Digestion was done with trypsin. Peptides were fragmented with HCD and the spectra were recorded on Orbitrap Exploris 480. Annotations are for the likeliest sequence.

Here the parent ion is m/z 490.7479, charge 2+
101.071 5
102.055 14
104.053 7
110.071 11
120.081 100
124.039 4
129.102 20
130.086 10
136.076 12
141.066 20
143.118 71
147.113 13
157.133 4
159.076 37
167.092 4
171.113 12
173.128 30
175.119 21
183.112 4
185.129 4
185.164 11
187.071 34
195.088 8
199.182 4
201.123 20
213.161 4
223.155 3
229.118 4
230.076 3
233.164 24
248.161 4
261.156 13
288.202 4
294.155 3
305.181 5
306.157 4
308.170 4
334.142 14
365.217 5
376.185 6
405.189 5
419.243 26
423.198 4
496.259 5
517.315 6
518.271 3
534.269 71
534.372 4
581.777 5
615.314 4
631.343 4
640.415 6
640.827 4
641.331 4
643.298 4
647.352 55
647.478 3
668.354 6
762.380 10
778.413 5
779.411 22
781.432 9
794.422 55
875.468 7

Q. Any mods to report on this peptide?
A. Modifications to report: none.

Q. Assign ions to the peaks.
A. 175.119 y(1) +R | 306.157 y(2) +M | 419.243 y(3) +L | 534.269 y(4) +D | 647.352 y(5) +L | 794.422 y(6) +F | 187.071 b(2) +GE | 334.142 b(3) +F | 159.076 a(2) | 201.123 internal LD-CO | 229.118 internal LD | 376.185 internal FLD | 102.055 Imm-E | 104.053 Imm-M | 120.081 Imm-F

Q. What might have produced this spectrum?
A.
- GEFLDLMR, probability 0.99
Likely co-fragmented peptide: GIEVGHIFYFGTK/3 at m/z 489.93, with 147.113 y(1) | 171.113 b(2) | 248.161 y(2) | 305.181 y(3) | 615.314 y(5) | 762.380 y(6) | 875.468 y(7)